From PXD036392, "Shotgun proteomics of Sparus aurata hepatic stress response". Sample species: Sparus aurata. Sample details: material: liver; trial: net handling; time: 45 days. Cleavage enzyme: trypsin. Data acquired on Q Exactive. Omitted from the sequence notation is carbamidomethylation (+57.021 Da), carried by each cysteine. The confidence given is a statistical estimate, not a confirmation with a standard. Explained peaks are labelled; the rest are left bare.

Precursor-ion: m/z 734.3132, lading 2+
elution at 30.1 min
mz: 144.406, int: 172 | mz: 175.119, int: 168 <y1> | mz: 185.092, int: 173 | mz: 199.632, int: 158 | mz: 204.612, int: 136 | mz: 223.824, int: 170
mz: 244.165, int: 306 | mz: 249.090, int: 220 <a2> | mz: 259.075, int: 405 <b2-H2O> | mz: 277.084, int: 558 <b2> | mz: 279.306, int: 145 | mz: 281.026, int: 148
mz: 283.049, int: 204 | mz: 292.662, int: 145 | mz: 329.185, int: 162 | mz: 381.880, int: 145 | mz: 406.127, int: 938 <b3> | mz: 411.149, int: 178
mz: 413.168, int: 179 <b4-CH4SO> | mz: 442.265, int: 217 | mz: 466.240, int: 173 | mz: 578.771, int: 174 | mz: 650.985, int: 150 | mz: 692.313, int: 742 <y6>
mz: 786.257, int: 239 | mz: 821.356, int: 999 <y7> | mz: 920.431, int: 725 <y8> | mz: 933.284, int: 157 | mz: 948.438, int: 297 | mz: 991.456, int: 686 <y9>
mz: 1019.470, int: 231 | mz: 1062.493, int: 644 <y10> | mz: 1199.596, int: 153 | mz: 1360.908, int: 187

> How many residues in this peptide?
Its length is 13 residues.

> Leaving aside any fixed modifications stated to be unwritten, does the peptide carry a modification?
Yes, it is modified: oxidation on M1.

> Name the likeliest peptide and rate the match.
M(ox)EEAAVECSGNVR - confident, 99%

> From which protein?
Soluble scavenger receptor cysteine-rich domain-containing protein SSC5D (LOC115573554, A0A671VY82), residues 627 to 639.